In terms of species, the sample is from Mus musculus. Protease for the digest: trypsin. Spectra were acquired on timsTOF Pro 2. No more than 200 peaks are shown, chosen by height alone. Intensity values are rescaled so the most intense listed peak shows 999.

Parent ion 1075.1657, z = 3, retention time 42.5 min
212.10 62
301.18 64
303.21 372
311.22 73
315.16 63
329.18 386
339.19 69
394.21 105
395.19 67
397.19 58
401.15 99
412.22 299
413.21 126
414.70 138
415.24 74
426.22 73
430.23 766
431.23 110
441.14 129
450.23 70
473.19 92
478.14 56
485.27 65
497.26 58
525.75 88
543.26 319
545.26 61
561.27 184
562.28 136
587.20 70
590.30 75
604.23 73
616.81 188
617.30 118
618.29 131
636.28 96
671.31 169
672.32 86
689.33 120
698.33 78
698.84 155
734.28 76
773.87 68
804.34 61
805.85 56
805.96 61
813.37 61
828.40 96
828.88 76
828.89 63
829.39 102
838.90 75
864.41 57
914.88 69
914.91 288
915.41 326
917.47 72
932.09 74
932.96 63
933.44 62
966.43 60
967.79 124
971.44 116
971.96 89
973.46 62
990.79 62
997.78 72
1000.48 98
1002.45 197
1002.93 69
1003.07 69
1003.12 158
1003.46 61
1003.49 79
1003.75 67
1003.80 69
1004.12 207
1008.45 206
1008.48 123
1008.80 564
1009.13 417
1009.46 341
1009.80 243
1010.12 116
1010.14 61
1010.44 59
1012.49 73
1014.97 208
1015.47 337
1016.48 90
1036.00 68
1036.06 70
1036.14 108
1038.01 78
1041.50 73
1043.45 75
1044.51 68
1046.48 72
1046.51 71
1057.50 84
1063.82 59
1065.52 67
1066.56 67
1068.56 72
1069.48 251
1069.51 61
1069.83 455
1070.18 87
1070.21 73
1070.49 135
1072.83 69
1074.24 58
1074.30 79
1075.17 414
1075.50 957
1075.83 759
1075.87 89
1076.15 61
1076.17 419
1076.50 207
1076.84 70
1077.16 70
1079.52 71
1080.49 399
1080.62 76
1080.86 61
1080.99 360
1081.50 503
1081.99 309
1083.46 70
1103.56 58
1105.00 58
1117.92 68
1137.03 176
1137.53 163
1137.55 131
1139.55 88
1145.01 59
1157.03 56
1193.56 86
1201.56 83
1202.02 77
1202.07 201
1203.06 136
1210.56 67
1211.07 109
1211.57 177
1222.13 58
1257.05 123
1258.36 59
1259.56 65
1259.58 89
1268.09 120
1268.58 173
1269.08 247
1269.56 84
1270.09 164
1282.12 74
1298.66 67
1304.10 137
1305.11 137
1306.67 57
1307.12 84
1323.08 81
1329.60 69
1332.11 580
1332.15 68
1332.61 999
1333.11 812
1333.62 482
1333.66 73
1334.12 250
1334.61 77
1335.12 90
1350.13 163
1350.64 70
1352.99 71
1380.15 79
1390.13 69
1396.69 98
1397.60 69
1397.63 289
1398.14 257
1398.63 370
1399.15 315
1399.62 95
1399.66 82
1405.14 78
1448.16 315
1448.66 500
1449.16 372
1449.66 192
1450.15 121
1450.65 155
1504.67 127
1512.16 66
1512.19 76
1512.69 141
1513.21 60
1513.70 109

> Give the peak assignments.
* 303.21 = y2
* 828.40 = y7
* 414.70 = y7^2
* 543.26 = y10^2
* 616.81 = y11^2
* 698.33 = y12^2
* 828.88 = y14^2
* 914.91 = y16^2
* 971.44 = y17^2
* 1014.97 = y18^2
* 1080.49 = y19^2
* 1137.03 = y20^2
* 1210.56 = y21^2
* 1268.09 = y22^2
* 1332.11 = y24^2
* 1397.63 = y25^2
* 1448.16 = y26^2
* 1512.19 = y27^2
* 1008.45 = y27^3
* 329.18 = b3
* 430.23 = b4
* 561.27 = b5
* 618.29 = b6
* 689.33 = b7
* 804.34 = b8
* 1201.56 = y21-18^2
* 1202.07 = y21-17^2
* 1259.58 = y22-17^2
* 412.22 = b4-18
* 413.21 = b4-17
* 671.31 = b7-18
* 1046.51 = b10-18
* 301.18 = a3
* 590.30 = a6
* 1069.48 = prec-17^3
* 1075.17 = prec^3
* 431.23 = b4 isotope
* 617.30 = y11^2 isotope
* 672.32 = b7-18 isotope
* 829.39 = y7 isotope
* 915.41 = y16^2 isotope
* 1015.47 = y18^2 isotope
* 1069.83 = prec-17^3 isotope
* 1075.50 = prec^3 isotope
* 1075.83 = prec^3 2nd isotope
* 1076.17 = prec^3 3rd isotope
* 1080.99 = y19^2 isotope
* 1081.50 = y19^2 2nd isotope
* 1081.99 = y19^2 3rd isotope
* 1137.53 = y20^2 isotope
* 1211.07 = y21^2 isotope
* 1211.57 = y21^2 2nd isotope
* 1332.61 = y24^2 isotope
* 1333.11 = y24^2 2nd isotope
* 1333.62 = y24^2 3rd isotope
* 1398.14 = y25^2 isotope
* 1398.63 = y25^2 2nd isotope
* 1448.66 = y26^2 isotope
* 1449.16 = y26^2 2nd isotope
* 1449.66 = y26^2 3rd isotope
* 1512.69 = y27^2 isotope

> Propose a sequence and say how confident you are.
{"TVQTMGADFIMSLGDNFYFTGVHDASDKR": 0.99}